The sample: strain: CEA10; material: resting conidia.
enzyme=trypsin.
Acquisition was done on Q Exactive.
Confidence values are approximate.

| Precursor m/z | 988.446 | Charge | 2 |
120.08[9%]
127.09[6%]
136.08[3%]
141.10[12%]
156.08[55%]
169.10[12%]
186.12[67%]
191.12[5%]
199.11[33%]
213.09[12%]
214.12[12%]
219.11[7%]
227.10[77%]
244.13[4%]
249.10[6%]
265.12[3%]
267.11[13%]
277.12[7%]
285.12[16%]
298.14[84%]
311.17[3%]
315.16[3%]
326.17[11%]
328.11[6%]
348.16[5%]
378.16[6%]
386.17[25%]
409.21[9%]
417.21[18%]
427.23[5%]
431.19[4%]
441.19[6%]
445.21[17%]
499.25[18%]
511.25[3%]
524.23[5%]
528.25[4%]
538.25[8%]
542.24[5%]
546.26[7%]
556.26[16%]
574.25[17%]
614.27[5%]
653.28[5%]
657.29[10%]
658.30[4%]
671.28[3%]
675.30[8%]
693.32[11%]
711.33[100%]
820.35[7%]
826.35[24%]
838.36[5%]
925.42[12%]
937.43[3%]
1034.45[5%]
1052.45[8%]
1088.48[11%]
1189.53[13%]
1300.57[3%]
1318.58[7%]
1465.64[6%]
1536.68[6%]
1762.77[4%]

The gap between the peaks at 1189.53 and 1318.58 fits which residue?
Measured gap 129.05 versus residue mass 129.04: a match to glutamate (E).

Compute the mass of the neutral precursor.
1974.877 Da, which is the difference m/z − 1.00728 multiplied by 2.

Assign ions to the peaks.
156.08 is y1 +H; 285.12 is y2 +E; 386.17 is y3 +T; 499.25 is y4 +L; 614.27 is y5 +D; 711.33 is y6 +P; 826.35 is y7 +D; 925.42 is y8 +V; 1088.48 is y9 +Y; 1189.53 is y10 +T; 1318.58 is y11 +E; 1465.64 is y12 +F; 1536.68 is y13 +A; 1762.77 is y15 +PE; 214.12 is b2 +NV; 311.17 is b3 +P; 511.25 is b5 +EA; 267.11 is y2-H2O; 693.32 is y6-H2O; 1300.57 is y11-H2O; 1034.45 is b9-NH3; 186.12 is a2; 191.12 is int AF-CO; 199.11 is int PE-CO; 213.09 is int DP; 219.11 is int AF; 227.10 is int PE; 265.12 is int TY; 277.12 is int FE; 298.14 is int PEA; 326.17 is int VPE; 328.11 is int DPD; 348.16 is int EAF; 378.16 is int FET; 441.19 is int DPDL; 445.21 is int PEAF; 556.26 is int PDLTE; 574.25 is int PEAFE; 675.30 is int PEAFET; 120.08 is imm(F); 136.08 is imm(Y)

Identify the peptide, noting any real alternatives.
NVPEAFETYVDPDLTEH - confident

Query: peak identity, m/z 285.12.
Ion y2 is the peak at m/z 285.12: the last 2 residues (EH), charge 1+.

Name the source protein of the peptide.
SnoaL-like domain-containing protein (AFUA_4G09280, Q4WPH5, Aspergillus fumigatus), residues 67 to 83.

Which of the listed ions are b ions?
b2, b3 and b5.